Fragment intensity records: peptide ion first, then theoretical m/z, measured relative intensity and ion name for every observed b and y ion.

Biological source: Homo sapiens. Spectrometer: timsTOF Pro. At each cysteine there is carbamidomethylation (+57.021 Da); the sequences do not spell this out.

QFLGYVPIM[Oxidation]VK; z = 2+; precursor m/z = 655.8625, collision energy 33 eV
276.134, 9 (b2)
389.218, 9 (b3)
393.217, 16 (y3)
446.240, 14 (b4)
506.301, 15 (y4)
603.353, 100 (y5)
609.303, 26 (b5)
702.422, 36 (y6)
865.485, 20 (y7)
922.507, 18 (y8)
1035.591, 19 (y9)

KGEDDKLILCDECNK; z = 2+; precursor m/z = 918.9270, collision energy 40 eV
421.186, 80 (y3)
430.193, 100 (b4)
545.220, 50 (b5)
550.229, 44 (y4)
665.256, 91 (y5)
673.315, 78 (b6)
786.399, 41 (b7)
825.287, 46 (y6)
899.483, 100 (b8)
938.371, 96 (y7)
1012.567, 78 (b9)
1051.455, 96 (y8)
1164.539, 20 (y9)

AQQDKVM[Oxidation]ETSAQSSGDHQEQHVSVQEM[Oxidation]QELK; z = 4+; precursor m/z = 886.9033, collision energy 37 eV
200.103, 49 (b2)
260.197, 32 (y2)
328.162, 29 (b3)
443.188, 59 (b4)
517.298, 61 (y4)
524.242, 82 (b9^2+)
567.758, 82 (b10^2+)
571.283, 29 (b5)
603.277, 46 (b11^2+)
603.805, 73 (y10^2+)
664.333, 28 (y5)
672.335, 46 (y11^2+)
710.822, 76 (b13^2+)
736.364, 95 (y12^2+)
793.376, 48 (y6)
817.387, 27 (b7)
921.435, 78 (y7)
933.444, 13 (y15^2+)
946.430, 59 (b8)
972.921, 54 (b18^2+)
1020.503, 28 (y8)
1037.443, 73 (b19^2+)
1101.472, 96 (b20^2+)
1106.500, 66 (y19^2+)
1107.535, 41 (y9)
1170.001, 32 (b21^2+)
1170.530, 39 (y20^2+)
1205.547, 48 (b11)
1206.048, 63 (y21^2+)
1206.604, 39 (y10)
1249.564, 60 (y22^2+)
1300.088, 85 (y23^2+)
1333.605, 29 (b12)
1376.615, 100 (b25^2+)
1420.637, 77 (b13)

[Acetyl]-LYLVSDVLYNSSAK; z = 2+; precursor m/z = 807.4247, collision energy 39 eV
218.150, 16 (y2)
319.165, 100 (b2)
392.214, 17 (y4)
432.249, 63 (b3)
506.257, 47 (y5)
531.318, 22 (b4)
669.320, 60 (y6)
733.377, 25 (b6)
782.404, 48 (y7)
832.445, 25 (b7)
881.473, 34 (y8)
945.529, 34 (b8)
996.500, 32 (y9)
1083.532, 71 (y10)
1182.600, 20 (y11)
1295.684, 57 (y12)
1458.747, 7 (y13)

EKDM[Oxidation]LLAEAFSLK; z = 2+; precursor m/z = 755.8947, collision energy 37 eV
260.197, 100 (y2)
347.229, 71 (y3)
373.172, 83 (b3)
494.297, 52 (y4)
520.207, 54 (b4)
565.334, 47 (y5)
633.291, 56 (b5)
694.377, 76 (y6)
746.375, 41 (b6)
765.414, 44 (y7)
878.498, 47 (y8)
946.455, 51 (b8)
991.582, 50 (y9)
1138.618, 14 (y10)
1164.561, 25 (b10)
1251.593, 10 (b11)
1253.645, 47 (y11)
1364.677, 11 (b12)

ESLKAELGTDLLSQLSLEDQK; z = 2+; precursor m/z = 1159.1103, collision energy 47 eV
275.171, 43 (y2)
330.166, 66 (b3)
390.198, 16 (y3)
458.261, 49 (b4)
519.241, 79 (y4)
529.298, 14 (b5)
632.325, 27 (y5)
658.341, 26 (b6)
719.357, 7 (y6)
771.425, 45 (b7)
832.441, 36 (y7)
960.500, 7 (y8)
1044.521, 42 (b10)
1047.532, 44 (y9)
1157.605, 27 (b11)
1160.616, 100 (y10)
1273.700, 20 (y11)
1685.896, 27 (b16)

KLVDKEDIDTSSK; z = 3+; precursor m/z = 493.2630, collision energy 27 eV
269.129, 67 (y5^2+)
321.177, 55 (y3)
422.225, 74 (y4)
537.251, 56 (y5)
618.801, 100 (y11^2+)
650.336, 44 (y6)
666.338, 62 (b12^2+)
675.343, 69 (y12^2+)
765.362, 32 (y7)
1137.527, 52 (y10)

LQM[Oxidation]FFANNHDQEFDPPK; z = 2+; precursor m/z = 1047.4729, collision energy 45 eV
341.218, 100 (y3)
389.185, 25 (b3)
456.245, 57 (y4)
536.254, 26 (b4)
603.314, 25 (y5)
683.322, 31 (b5)
732.356, 25 (y6)
754.359, 7 (b6)
860.415, 12 (y7)
868.402, 32 (b7)
975.442, 25 (y8)
1119.504, 30 (b9)
1340.587, 15 (y11)
1558.692, 23 (y13)

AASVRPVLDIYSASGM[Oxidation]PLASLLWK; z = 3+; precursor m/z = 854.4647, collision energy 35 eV
333.192, 97 (y2)
446.276, 42 (y3)
455.261, 75 (b9^2+)
464.287, 100 (y8^2+)
485.283, 38 (b5)
511.803, 66 (b10^2+)
537.804, 66 (y9^2+)
559.360, 60 (y4)
582.336, 42 (b6)
593.335, 19 (b11^2+)
609.831, 71 (y11^2+)
636.851, 94 (b12^2+)
645.350, 90 (y12^2+)
646.392, 26 (y5)
672.370, 47 (b13^2+)
681.404, 26 (b7)
688.866, 36 (y13^2+)
715.886, 51 (b14^2+)
717.429, 68 (y6)
744.396, 10 (b15^2+)
770.397, 31 (y14^2+)
794.488, 50 (b8)
817.914, 69 (b16^2+)
830.513, 19 (y7)
909.515, 81 (b9)
922.982, 33 (b18^2+)
927.566, 75 (y8)
1002.017, 51 (b20^2+)
1022.599, 71 (b10)
1058.559, 8 (b21^2+)
1131.623, 34 (y10)
1185.663, 42 (b11)
1218.655, 9 (y11)
1272.695, 47 (b12)
1289.692, 16 (y12)
1343.732, 8 (b13)
1430.764, 20 (b14)
1487.785, 9 (b15)

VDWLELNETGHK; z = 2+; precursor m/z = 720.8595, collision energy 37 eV
215.103, 31 (b2)
284.172, 27 (y2)
341.193, 44 (y3)
401.182, 46 (b3)
442.241, 40 (y4)
514.266, 38 (b4)
571.283, 100 (y5)
643.309, 20 (b5)
685.326, 36 (y6)
756.393, 24 (b6)
798.410, 54 (y7)
870.436, 21 (b7)
927.453, 38 (y8)
1040.537, 8 (y9)
1226.616, 34 (y10)
1294.606, 18 (b11)
1341.643, 25 (y11)

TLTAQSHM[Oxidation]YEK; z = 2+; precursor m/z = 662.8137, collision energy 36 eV
586.254, 100 (y4)
810.345, 21 (y6)
938.404, 67 (y7)
1009.441, 54 (y8)
1110.488, 71 (y9)

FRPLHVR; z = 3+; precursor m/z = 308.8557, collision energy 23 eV
274.187, 73 (y2)
304.177, 29 (b2)
389.246, 100 (y6^2+)
401.230, 62 (b3)
411.246, 100 (y3)
514.314, 21 (b4)
524.330, 71 (y4)
621.383, 28 (y5)

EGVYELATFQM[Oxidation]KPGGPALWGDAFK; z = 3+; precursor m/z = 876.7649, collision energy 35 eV
286.140, 67 (b3)
365.218, 52 (y3)
449.203, 40 (b4)
537.267, 17 (y5)
578.246, 33 (b5)
608.311, 45 (y12^2+)
672.359, 36 (y13^2+)
691.330, 18 (b6)
707.340, 60 (b12^2+)
723.346, 44 (y6)
745.877, 38 (y14^2+)
762.367, 29 (b7)
809.906, 46 (y15^2+)
863.415, 49 (b8)
933.964, 71 (y17^2+)
969.483, 46 (y18^2+)
1004.520, 17 (y9)
1010.483, 33 (b9)
1026.025, 36 (y19^2+)
1090.546, 44 (y20^2+)
1172.078, 100 (y21^2+)
1215.616, 18 (y12)

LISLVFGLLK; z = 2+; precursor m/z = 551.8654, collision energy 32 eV
227.175, 49 (b2)
260.197, 31 (y2)
427.292, 35 (b4)
430.302, 81 (y4)
526.360, 24 (b5)
577.371, 75 (y5)
676.439, 100 (y6)
730.450, 8 (b7)
789.523, 32 (y7)
876.555, 98 (y8)
989.639, 43 (y9)